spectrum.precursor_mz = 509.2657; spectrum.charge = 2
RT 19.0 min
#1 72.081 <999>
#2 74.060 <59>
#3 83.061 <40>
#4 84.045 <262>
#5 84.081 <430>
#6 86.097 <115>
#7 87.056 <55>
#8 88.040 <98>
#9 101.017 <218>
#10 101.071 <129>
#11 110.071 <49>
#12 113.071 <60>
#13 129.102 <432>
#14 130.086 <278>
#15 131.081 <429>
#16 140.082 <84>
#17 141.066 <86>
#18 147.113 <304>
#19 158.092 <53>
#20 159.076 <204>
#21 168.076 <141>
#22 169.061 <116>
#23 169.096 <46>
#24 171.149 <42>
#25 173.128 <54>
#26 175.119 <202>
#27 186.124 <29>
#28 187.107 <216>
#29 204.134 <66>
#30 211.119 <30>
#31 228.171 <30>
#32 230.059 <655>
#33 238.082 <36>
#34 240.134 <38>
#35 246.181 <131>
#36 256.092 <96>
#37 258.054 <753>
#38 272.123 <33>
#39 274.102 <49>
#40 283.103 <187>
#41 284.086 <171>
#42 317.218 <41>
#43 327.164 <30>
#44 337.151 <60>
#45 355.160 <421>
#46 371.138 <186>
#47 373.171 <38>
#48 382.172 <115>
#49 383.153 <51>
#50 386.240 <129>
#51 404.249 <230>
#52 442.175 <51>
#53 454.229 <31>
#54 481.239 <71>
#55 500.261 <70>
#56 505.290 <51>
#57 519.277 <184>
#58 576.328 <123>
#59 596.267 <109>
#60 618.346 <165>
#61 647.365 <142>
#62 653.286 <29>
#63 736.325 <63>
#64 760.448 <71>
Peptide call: QGDVVDGTVK, 99%
Mods: none; Molecular formula: C42H72N12O17; Theoretical neutral mass: 1016.5138 Da; Share of listed intensity explained: 52%; Backbone bonds with an ion: 5 of 9; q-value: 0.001; Precursor neutral mass: 1016.517 Da
Fragment assignments:
#1 72.081 <999> = imm. V
#2 74.060 <59> = imm. T
#3 83.061 <40> = none
#4 84.045 <262> = imm. Q-NH3
#5 84.081 <430> = imm. K-NH3
#6 86.097 <115> = none
#7 87.056 <55> = none
#8 88.040 <98> = imm. D
#9 101.017 <218> = none
#10 101.071 <129> = a1
#11 110.071 <49> = none
#12 113.071 <60> = none
#13 129.102 <432> = y1-H2O
#14 130.086 <278> = y1-NH3
#15 131.081 <429> = none
#16 140.082 <84> = none
#17 141.066 <86> = none
#18 147.113 <304> = y1
#19 158.092 <53> = a2
#20 159.076 <204> = none
#21 168.076 <141> = b2-H2O
#22 169.061 <116> = b2-NH3
#23 169.096 <46> = none
#24 171.149 <42> = none
#25 173.128 <54> = none
#26 175.119 <202> = none
#27 186.124 <29> = none
#28 187.107 <216> = none
#29 204.134 <66> = none
#30 211.119 <30> = none
#31 228.171 <30> = y2-H2O
#32 230.059 <655> = none
#33 238.082 <36> = none
#34 240.134 <38> = none
#35 246.181 <131> = y2
#36 256.092 <96> = internal DGT-H2O
#37 258.054 <753> = none
#38 272.123 <33> = internal GDV
#39 274.102 <49> = internal DGT
#40 283.103 <187> = b3-H2O
#41 284.086 <171> = b3-NH3
#42 317.218 <41> = none
#43 327.164 <30> = none
#44 337.151 <60> = none
#45 355.160 <421> = none
#46 371.138 <186> = none
#47 373.171 <38> = internal VDGT
#48 382.172 <115> = b4-H2O
#49 383.153 <51> = b4-NH3
#50 386.240 <129> = y4-H2O
#51 404.249 <230> = y4
#52 442.175 <51> = none
#53 454.229 <31> = none
#54 481.239 <71> = b5-H2O
#55 500.261 <70> = prec-H2O^2
#56 505.290 <51> = none
#57 519.277 <184> = y5
#58 576.328 <123> = none
#59 596.267 <109> = b6-H2O
#60 618.346 <165> = y6
#61 647.365 <142> = none
#62 653.286 <29> = b7-H2O
#63 736.325 <63> = none
#64 760.448 <71> = none

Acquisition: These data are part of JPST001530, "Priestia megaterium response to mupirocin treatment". The sample was obtained from Priestia megaterium NBRC 15308 = ATCC 14581. Recorded for this sample: strain: NBRC 15308 (ATCC 14581). Protease for the digest: trypsin. The instrument in this experiment was Q Exactive.